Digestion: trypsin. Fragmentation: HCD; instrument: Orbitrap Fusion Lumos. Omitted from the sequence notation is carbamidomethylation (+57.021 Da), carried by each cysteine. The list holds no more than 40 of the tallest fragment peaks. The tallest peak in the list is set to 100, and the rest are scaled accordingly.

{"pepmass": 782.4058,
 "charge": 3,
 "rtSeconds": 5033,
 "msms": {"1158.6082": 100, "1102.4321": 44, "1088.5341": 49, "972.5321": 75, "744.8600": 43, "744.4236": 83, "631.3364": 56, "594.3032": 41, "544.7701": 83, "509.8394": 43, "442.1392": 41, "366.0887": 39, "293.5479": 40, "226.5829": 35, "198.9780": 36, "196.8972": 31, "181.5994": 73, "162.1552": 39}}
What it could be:
1. KM[+15.9949]VEREEAVVWDILDEVIR | strong
Elemental formula: C103H169N27O33S; Calculated mass: 2344.2097 Da; Precursor mass error: -6.0 ppm; Explained intensity: 56%; Bonds covered: 6 of 18; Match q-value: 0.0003; Neutral mass: 2344.196 Da
Fragment matches: 1158.61 y9 | 544.77 b9²⁺ | 744.42 y6 | 972.53 y8 | 631.34 y5 | 1088.53 b9 | 744.86 b12²⁺ | 594.30 b10²⁺